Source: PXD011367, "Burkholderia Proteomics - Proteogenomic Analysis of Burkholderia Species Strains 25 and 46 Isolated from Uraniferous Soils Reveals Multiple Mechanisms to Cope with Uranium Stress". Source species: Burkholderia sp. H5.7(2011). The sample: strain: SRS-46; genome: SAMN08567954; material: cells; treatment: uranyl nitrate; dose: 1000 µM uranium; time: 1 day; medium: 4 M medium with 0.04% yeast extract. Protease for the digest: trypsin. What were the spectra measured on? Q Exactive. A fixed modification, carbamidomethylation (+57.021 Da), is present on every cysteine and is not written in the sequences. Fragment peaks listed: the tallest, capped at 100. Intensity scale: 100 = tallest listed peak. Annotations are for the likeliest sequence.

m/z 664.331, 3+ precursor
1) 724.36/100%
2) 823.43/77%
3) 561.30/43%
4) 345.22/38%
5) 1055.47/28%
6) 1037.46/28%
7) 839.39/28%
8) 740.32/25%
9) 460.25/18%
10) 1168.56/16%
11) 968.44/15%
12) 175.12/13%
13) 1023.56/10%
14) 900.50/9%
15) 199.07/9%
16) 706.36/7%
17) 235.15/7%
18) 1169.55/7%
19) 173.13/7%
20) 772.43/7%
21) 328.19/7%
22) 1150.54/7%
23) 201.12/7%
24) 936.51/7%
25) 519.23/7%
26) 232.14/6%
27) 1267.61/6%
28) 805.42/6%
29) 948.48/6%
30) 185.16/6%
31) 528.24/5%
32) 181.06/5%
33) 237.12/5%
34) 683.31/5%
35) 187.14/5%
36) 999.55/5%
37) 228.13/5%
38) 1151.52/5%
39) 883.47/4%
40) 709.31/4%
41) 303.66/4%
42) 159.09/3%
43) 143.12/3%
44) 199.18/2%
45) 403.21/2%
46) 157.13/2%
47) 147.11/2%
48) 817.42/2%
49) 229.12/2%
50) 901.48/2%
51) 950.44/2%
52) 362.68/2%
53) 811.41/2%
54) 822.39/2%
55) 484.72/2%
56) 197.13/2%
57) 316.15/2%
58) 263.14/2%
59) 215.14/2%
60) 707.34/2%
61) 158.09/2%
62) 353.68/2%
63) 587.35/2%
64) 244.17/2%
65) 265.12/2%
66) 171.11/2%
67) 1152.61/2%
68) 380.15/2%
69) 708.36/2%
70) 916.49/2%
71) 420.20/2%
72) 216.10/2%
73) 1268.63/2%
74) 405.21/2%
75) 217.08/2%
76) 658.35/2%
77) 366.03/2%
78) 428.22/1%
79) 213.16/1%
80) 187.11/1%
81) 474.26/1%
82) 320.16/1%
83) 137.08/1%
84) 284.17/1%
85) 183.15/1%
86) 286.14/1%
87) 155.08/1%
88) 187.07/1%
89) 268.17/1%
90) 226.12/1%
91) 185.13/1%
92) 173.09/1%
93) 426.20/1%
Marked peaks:
* 175.12 = y1 +R
* 232.14 = y2 +G
* 345.22 = y3 +I
* 460.25 = y4 +D
* 561.30 = y5 +T
* 724.36 = y6 +Y
* 362.68 = y6^2
* 823.43 = y7 +V
* 936.51 = y8 +I
* 1023.56 = y9 +S
* 1152.61 = y10 +E
* 405.21 = b3 +KFE
* 683.31 = b5 +DY
* 740.32 = b6 +G
* 839.39 = b7 +V
* 420.20 = b7^2
* 968.44 = b8 +E
* 484.72 = b8^2
* 1055.47 = b9 +S
* 528.24 = b9^2
* 1168.56 = b10 +I
* 1267.61 = b11 +V
* 158.09 = y1-17
* 706.36 = y6-18
* 707.34 = y6-17
* 353.68 = y6-18^2
* 805.42 = y7-18
* 403.21 = y7-18^2
* 950.44 = b8-18
* 1037.46 = b9-18
* 519.23 = b9-18^2
* 1150.54 = b10-18
* 1151.52 = b10-17
* 143.12 = int IG-28
* 171.11 = int IG
* 173.13 = int SI-28
* 185.16 = int IV-28
* 199.07 = int ES-18
* 201.12 = int SI
* 213.16 = int IV
* 217.08 = int ES
* 229.12 = int VE
* 235.15 = int VY-28
* 237.12 = int YT-28
* 263.14 = int VY
* 265.12 = int YT
* 286.14 = int GVE
* 316.15 = int VES
* 320.16 = int YGV
* 380.15 = int YTD
Sequences that fit:
1. KFEDYGVESIVYTDIGR [99%]
Formula: C90H135N21O30 | Calculated mass: 1989.9684 Da | Matched intensity: 83% | Bond coverage: 13 of 16 | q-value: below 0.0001 | Stretches of unproven order: K1-E3, D4-Y5